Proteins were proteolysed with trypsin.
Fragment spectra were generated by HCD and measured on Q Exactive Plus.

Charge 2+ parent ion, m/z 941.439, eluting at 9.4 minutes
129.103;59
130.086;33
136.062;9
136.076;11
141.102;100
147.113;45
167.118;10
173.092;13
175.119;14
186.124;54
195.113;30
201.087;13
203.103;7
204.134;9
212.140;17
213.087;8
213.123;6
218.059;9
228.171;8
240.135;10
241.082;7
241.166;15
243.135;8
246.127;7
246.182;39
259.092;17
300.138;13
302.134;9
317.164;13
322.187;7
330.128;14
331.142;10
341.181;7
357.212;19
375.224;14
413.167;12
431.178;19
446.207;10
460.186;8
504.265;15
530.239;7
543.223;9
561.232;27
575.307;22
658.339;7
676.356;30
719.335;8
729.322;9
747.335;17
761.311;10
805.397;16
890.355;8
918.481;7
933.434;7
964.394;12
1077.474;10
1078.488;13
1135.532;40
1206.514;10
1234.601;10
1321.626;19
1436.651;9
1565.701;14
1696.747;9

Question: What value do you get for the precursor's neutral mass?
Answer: Computed: 1880.863 Da. Method: (m/z − 1.00728) × 2.

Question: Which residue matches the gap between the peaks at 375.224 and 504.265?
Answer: The step is 129.041; glutamate (E) has residue mass 129.043 and matches it.

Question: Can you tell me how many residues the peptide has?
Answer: Number of residues: 16.

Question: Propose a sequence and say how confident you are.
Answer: [+57.0215]-KMEDSVGC[+57.0215]LETAEEVK, 0.85

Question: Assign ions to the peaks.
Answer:
129.103: y1-H2O
186.124: b1
147.113: y1
1135.532: y10
246.182: y2
130.086: y1-NH3
676.356: y6
561.232: b4
575.307: y5
357.212: y3-H2O
1321.626: y12
431.178: int EDSV
747.335: b6
259.092: int EE
805.397: y7
504.265: y4
1565.701: y14
330.128: int AEE
375.224: y3
300.138: b2-NH3
317.164: b2
201.087: int AE
173.092: int TA
964.394: b8
1077.474: b9
1234.601: y11
1206.514: b10
331.142: int GC[+57.0215]L
446.207: b3
218.059: int GC[+57.0215]
729.322: b6-H2O
1696.747: y15
302.134: int DSV
1436.651: y13
543.223: b4-H2O
719.335: a6
460.186: int GC[+57.0215]LE
228.171: y2-H2O
243.135: int LE
241.082: int EE-H2O
918.481: y8
530.239: b9-H2O^2+
658.339: y6-H2O

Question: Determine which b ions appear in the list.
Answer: b1, b2, b3, b4, b6, b8, b9 and b10.

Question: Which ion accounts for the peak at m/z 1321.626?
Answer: m/z 1321.626, ion y12, the last 12 residues (SVGCLETAEEVK), charge 1+.

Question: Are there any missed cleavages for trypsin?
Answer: Cleavage was missed after K1, for a total of 1.